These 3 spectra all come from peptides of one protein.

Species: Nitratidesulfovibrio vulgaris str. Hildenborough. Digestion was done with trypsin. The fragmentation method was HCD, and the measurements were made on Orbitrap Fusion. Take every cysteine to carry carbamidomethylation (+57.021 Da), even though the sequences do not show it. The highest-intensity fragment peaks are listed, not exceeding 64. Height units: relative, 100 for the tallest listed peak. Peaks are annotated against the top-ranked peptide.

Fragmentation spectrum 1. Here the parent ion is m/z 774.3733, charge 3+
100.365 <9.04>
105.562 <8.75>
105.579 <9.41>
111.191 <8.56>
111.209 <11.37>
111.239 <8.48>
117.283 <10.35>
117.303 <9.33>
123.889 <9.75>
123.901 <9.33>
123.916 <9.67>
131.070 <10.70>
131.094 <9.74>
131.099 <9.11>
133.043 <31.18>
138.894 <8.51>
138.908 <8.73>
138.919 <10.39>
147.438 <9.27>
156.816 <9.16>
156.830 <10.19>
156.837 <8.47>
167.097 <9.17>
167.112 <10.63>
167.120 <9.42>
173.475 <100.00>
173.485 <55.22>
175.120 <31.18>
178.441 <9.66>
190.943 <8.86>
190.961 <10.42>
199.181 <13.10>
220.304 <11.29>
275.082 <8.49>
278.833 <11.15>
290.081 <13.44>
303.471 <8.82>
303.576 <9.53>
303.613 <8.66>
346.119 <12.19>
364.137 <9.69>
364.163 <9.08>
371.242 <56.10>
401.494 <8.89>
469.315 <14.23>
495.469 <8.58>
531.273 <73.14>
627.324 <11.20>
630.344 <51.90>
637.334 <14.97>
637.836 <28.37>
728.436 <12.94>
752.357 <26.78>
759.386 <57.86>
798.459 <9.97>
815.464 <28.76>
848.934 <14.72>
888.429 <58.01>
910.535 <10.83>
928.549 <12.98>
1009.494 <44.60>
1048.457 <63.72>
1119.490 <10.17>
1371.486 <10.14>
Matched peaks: [(175.120, "y1"), (371.242, "y3"), (531.273, "y4"), (630.344, "y5"), (759.386, "y6"), (888.429, "y7"), (1048.457, "y8"), (1119.490, "y9"), (469.315, "b5"), (728.436, "b8"), (815.464, "b9"), (928.549, "b10"), (637.334, "b13++"), (910.535, "b10-H2O"), (275.082, "int. CN"), (290.081, "int. CE"), (346.119, "int. CNA"), (133.043, "imm C(cam)")]
Rank 1: KGVLATASSLCNACEEVCPVR
Assignment confidence: 0.99

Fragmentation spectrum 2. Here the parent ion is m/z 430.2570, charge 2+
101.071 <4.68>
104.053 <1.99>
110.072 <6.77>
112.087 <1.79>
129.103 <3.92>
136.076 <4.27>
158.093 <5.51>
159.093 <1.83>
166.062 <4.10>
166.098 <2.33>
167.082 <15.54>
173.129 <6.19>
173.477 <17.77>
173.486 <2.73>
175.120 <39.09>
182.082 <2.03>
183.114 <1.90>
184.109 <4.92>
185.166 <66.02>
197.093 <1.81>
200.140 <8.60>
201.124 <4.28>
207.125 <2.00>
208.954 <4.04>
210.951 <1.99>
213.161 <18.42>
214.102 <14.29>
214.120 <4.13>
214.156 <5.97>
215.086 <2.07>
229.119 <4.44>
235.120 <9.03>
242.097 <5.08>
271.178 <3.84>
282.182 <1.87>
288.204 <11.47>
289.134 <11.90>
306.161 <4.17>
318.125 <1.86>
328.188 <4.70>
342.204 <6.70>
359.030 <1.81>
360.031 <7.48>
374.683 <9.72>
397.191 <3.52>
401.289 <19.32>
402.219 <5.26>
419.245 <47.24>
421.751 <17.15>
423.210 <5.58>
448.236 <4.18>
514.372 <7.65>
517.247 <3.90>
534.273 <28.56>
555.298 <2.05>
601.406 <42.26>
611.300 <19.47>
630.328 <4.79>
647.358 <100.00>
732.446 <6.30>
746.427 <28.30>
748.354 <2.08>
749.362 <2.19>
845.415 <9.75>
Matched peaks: [(175.120, "y1"), (306.161, "y2"), (419.245, "y3"), (534.273, "y4"), (647.358, "y5"), (746.427, "y6"), (213.161, "b2"), (158.093, "y1-NH3"), (289.134, "y2-NH3"), (402.219, "y3-NH3"), (517.247, "y4-NH3"), (630.328, "y5-NH3"), (185.166, "a2"), (421.751, "parent-NH3++"), (201.124, "int. LD-CO"), (229.119, "int. LD"), (328.188, "int. VLD"), (342.204, "int. LDI"), (104.053, "imm M"), (112.087, "imm R-NH3")]
Rank 1: IVLDIMR
Assignment confidence: 0.99
Probably mixed in: QMSLLLR [z=2] - y2 288.204, y3 401.289, y4 514.372, y5 601.406, y6 732.446

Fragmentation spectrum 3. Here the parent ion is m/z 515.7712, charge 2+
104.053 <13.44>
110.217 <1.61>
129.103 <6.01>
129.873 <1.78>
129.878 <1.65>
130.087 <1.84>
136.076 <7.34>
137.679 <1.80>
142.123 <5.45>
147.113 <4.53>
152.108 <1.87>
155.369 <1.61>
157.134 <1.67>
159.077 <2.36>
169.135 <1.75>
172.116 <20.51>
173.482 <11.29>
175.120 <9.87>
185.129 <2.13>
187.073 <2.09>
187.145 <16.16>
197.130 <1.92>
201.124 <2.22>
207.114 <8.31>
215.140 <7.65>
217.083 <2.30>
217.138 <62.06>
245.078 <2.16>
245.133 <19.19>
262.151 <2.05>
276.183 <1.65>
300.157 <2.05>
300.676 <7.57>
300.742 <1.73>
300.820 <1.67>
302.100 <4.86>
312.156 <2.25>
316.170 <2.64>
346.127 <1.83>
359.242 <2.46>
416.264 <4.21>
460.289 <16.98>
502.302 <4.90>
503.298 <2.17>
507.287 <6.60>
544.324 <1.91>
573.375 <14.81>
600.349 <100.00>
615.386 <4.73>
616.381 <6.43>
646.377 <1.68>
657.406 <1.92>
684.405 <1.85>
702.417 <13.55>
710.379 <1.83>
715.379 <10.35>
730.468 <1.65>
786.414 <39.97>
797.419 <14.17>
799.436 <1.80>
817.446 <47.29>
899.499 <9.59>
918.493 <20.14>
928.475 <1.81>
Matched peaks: [(175.120, "y1"), (262.151, "y2"), (503.298, "y4"), (600.349, "y5"), (300.676, "y5++"), (715.379, "y6"), (786.414, "y7"), (899.499, "y8"), (245.133, "b2"), (316.170, "b3"), (217.138, "a2"), (157.134, "int. LA-CO"), (159.077, "int. AD-CO"), (185.129, "int. LA"), (187.073, "int. AD"), (201.124, "int. LS"), (300.157, "int. LAD"), (104.053, "imm M")]
Rank 1: MLADPQLSR
Assignment confidence: 0.99
Probably mixed in: LTDEITALR [z=2] - b2 215.140, y3 359.242, y4 460.289, y5 573.375, y6 702.417, y7 817.446, y8 918.493

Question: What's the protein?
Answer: Iron-sulfur cluster-binding protein (DVU_1782, Q72B56).

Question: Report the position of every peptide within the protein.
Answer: IVLDIMR (95-101), MLADPQLSR (300-308), KGVLATASSLCNACEEVCPVR (355-375).

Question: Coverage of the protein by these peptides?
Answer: 37 of 475 residues, which is 8%.